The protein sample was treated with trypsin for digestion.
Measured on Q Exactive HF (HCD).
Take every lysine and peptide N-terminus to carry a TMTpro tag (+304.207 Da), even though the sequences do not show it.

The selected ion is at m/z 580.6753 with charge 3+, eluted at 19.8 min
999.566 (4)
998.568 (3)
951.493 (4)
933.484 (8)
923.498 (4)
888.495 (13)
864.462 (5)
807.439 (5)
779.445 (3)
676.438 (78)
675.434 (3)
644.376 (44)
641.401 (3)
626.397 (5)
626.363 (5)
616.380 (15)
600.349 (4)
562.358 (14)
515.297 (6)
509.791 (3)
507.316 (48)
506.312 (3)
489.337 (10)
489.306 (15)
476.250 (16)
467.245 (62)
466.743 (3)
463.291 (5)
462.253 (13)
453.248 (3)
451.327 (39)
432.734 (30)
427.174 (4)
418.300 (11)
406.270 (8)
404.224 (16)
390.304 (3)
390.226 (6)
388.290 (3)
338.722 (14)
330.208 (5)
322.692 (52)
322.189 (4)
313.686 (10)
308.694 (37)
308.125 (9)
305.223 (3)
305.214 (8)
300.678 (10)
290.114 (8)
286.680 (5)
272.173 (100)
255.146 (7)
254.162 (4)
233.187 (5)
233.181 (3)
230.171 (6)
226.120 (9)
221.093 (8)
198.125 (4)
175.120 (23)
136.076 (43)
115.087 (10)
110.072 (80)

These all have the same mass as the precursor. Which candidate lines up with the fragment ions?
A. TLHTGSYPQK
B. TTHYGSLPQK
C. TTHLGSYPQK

Answer: B
Ion matches (b and y): 4 for A, 13 for B and 7 for C.

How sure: 0.99
Labelled peaks:
110.07	H immonium
676.44	y3
467.25	b6-H2O(2+)
322.69	b3(2+)
507.32	b2
644.38	b3
136.08	Y immonium
451.33	y1
432.73	b5(2+)
476.25	b6(2+)
404.22	b4(2+)
616.38	a3
489.31	b2-H2O
338.72	y3(2+)
562.36	y2-NH3
313.69	b3-H2O(2+)
226.12	internal PQ
308.13	internal YGS
221.09	internal YG
290.11	internal YGS-H2O
933.48	b6-H2O
406.27	b1
626.36	b3-H2O
807.44	b4
864.46	b5
330.21	y3-NH3(2+)
923.50	a6
198.13	internal PQ-CO
951.49	b6
779.45	a4